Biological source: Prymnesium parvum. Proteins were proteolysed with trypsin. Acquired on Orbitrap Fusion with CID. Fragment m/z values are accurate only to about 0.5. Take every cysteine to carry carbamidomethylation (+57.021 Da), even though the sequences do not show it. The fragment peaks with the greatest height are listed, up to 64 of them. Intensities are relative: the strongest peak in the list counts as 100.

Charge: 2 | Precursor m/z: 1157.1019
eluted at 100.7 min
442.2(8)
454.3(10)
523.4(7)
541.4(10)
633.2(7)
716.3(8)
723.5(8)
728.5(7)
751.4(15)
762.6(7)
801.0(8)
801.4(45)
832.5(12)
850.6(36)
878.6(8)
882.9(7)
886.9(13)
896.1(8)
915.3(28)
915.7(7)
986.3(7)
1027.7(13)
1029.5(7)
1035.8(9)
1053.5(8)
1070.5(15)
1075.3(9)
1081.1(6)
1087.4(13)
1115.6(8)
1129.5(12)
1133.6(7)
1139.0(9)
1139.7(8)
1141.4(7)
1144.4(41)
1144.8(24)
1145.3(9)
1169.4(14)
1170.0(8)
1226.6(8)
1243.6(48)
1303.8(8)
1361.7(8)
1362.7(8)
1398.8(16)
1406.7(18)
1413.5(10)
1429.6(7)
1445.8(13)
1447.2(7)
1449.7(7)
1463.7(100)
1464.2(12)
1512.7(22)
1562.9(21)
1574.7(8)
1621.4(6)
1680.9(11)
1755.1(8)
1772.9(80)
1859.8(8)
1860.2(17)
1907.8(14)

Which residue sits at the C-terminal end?
Lysine (K).

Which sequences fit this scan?
VPSGLSPLVGYVGTANPANIDGSK (99%)

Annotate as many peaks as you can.
633.2  y6
801.4  y8 +PA
915.3  y9 +N
986.3  y10 +A
1087.4  y11 +T
1144.4  y12 +G
1243.6  y13 +V
1406.7  y14 +Y
1463.7  y15 +G
1562.9  y16 +V
1772.9  y18 +PL
886.9  y18++
1859.8  y19 +S
454.3  b5
541.4  b6 +S
751.4  b8 +PL
850.6  b9 +V
1169.4  b12 +GYV
1226.6  b13 +G
1398.8  b15 +TA
1512.7  b16 +N
1680.9  b18 +PA
1907.8  b20 +NI
1445.8  y15-H2O
523.4  b6-H2O
832.5  b9-H2O
1053.5  b11-NH3
723.5  a8 or y15-H2O++
1070.5  b11 or y11-NH3

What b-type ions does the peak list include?
b5, b6, b8, b9, b12, b13, b15, b16, b18 and b20.

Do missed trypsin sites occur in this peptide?
The peptide contains none.